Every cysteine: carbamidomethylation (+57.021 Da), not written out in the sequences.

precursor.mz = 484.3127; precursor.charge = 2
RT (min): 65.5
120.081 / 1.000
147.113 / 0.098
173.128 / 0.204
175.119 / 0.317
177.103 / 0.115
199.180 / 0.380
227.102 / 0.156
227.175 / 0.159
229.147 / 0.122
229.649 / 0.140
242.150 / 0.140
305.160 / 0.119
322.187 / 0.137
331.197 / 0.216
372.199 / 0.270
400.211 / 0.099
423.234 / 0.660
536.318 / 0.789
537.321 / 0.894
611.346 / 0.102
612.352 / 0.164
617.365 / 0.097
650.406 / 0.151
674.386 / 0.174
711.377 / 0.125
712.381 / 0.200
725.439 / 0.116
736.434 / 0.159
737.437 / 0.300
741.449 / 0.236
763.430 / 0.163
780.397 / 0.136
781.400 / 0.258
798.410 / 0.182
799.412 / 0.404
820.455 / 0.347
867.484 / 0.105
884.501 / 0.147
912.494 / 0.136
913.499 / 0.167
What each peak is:
147.113  y1 +K
331.197  y3 +PS
741.449  y7
227.175  b2 +II
611.346  y6-NH3
199.180  a2
Candidate: IILSPIPSK, 0.90
Modified residues: none; Theoretical neutral mass: 966.6114 Da; Error: -0.5 ppm; Bond coverage: 3 of 8; Observed mass: 966.611 Da; Stretches of unproven order: L3-I6, P7-S8
Further peaks fit a co-eluting peptide: TNRIPESIITFR (3+, m/z 482.94): y1 175.119, y2 322.187, b3 372.199, y3 423.234, y4 536.318, b6 711.377, y6 736.434, b7 798.410

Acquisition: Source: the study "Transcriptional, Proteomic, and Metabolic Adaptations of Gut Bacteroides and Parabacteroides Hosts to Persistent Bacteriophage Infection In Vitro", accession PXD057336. Cleaved with trypsin. Acquisition: HCD on Orbitrap Exploris 480.